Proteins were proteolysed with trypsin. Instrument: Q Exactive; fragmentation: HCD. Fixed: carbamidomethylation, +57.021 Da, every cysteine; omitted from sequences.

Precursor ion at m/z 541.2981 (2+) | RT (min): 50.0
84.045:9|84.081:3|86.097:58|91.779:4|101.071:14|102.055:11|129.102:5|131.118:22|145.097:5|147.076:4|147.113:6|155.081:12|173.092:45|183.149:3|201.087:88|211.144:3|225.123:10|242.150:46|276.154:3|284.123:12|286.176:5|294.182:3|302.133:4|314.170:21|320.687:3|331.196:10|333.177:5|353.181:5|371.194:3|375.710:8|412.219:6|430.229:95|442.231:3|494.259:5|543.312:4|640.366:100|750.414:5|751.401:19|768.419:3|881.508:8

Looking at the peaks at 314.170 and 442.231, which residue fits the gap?
Between the peaks lies a gap of 128.061, matching glutamine (Q), for which the residue mass is 128.059.

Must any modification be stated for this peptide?
No, nothing to report.

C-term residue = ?
K, that is, lysine.

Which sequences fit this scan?
AELQPLPGEK, probability 99%

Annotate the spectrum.
mz,ion
147.113,y_1
276.154,y_2
333.177,y_3
430.229,y_4
543.312,y_5
640.366,y_6
320.687,y_6(2+)
768.419,y_7
881.508,y_8
201.087,b_2
314.170,b_3
442.231,b_4
129.102,y_1-18
412.219,y_4-18
750.414,y_7-18
751.401,y_7-17
375.710,y_7-18(2+)
173.092,a_2
286.176,a_3
155.081,PG internal
183.149,PL-28 internal
211.144,PL internal
242.150,LQ internal
284.123,PGE internal
353.181,ELQ-18 internal
371.194,ELQ internal
494.259,PLPGE internal
84.045,Imm-E-18
84.081,Imm-K-17
86.097,Imm-L/I
101.071,Imm-Q
102.055,Imm-E

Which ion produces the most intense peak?
The ion at m/z 640.366 is y_6, corresponding to the last 6 residues (PLPGEK), charge 1+.